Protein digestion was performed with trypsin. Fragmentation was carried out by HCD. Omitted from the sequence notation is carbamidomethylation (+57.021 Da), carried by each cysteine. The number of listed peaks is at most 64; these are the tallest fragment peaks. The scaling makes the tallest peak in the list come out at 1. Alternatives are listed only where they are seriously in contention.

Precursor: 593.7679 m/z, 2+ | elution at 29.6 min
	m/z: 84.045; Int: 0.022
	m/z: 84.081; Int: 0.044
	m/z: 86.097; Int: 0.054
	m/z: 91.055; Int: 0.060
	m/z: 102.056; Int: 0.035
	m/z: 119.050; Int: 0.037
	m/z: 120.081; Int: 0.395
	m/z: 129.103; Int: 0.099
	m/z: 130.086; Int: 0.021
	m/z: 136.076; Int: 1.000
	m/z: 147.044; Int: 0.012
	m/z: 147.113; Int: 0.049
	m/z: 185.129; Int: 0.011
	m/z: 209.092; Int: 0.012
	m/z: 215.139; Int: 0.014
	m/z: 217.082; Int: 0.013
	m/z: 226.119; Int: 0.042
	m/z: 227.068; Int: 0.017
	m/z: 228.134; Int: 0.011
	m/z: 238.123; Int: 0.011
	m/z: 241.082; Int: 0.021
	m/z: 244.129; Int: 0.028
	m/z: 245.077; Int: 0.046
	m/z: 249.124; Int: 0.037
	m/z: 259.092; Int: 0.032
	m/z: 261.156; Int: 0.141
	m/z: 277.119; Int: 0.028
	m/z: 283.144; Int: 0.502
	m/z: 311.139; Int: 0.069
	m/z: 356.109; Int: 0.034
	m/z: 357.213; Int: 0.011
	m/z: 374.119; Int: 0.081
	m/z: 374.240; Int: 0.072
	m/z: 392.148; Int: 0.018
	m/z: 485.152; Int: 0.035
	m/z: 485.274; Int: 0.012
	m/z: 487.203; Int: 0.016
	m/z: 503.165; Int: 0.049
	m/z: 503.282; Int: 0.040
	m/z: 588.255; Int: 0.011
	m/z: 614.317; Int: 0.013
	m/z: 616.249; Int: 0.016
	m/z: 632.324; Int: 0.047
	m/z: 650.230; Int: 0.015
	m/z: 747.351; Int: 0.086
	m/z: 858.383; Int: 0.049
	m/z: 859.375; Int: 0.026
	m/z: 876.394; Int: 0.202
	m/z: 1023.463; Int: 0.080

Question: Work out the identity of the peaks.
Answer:
m/z 84.045: Imm-E-H2O
m/z 84.081: Imm-K-NH3
m/z 86.097: Imm-L/I
m/z 102.056: Imm-E
m/z 120.081: Imm-F
m/z 129.103: y1-H2O
m/z 130.086: y1-NH3
m/z 136.076: Imm-Y
m/z 147.113: y1
m/z 217.082: ED-CO internal
m/z 227.068: ED-H2O internal
m/z 228.134: LN internal
m/z 241.082: EE-H2O internal
m/z 244.129: y2-NH3
m/z 245.077: ED internal
m/z 249.124: FE-CO internal
m/z 259.092: EE internal
m/z 261.156: y2
m/z 277.119: FE internal
m/z 283.144: a2
m/z 311.139: b2
m/z 356.109: EDE-H2O internal
m/z 357.213: y3-NH3
m/z 374.119: EDE internal
m/z 374.240: y3
m/z 392.148: FED internal
m/z 485.274: y4-H2O
m/z 487.203: DEEL internal
m/z 503.165: EDEE internal
m/z 503.282: y4
m/z 614.317: y5-H2O
m/z 632.324: y5
m/z 747.351: y6
m/z 858.383: y7-H2O
m/z 859.375: y7-NH3
m/z 876.394: y7
m/z 1023.463: y8

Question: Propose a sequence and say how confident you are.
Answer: YFEDEELNK
How sure: very high

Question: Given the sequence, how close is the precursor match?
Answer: The mass error is +1.9 ppm, as the calculated m/z is 593.7668.

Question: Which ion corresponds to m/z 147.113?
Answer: m/z 147.113 corresponds to y1, i.e. the last residue (K), charge 1+.

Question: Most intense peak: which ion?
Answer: The signal at m/z 136.076 corresponds to Imm-Y, namely the immonium ion of tyrosine.